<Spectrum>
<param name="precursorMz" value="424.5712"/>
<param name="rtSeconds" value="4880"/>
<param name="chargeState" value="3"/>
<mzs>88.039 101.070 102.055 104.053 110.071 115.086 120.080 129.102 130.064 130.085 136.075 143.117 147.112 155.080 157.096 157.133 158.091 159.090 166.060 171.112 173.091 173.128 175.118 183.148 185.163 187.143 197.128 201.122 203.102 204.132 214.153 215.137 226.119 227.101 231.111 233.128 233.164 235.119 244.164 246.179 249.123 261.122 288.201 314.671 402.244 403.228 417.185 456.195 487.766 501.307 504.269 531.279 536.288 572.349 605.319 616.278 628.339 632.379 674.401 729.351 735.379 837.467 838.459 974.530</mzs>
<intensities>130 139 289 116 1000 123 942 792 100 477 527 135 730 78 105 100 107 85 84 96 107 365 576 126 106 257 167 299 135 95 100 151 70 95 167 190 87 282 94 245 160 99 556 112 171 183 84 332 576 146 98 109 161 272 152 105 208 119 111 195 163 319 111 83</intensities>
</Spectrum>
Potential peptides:
- ISPHYDSLLVK, probability 0.99
Modified residues: none
Molecular formula: C59H94N14O17
Explained intensity: 40%
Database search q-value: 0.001
Specificity: one end was not made by the enzyme
Explained peaks: 88.039: immonium D, 110.071: immonium H, 129.102: y1-H2O+, 130.085: y1-NH3+, 136.075: immonium Y, 147.112: y1+, 173.128: a2+, 201.122: b2+, 246.179: y2+, 487.766: y8++, 536.288: y9++, 674.401: y6+, 837.467: y7+, 974.530: y8+

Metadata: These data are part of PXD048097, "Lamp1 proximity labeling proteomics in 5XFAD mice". Organism: Mus musculus. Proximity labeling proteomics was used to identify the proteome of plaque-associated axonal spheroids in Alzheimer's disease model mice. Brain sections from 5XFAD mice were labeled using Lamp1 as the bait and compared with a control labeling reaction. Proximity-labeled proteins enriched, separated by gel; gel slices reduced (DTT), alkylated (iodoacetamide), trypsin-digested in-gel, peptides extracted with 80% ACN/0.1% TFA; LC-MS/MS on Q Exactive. The sample: treatment: proximity labeling with Lamp1 bait. Proteins were proteolysed with trypsin. Acquisition: HCD on Q Exactive.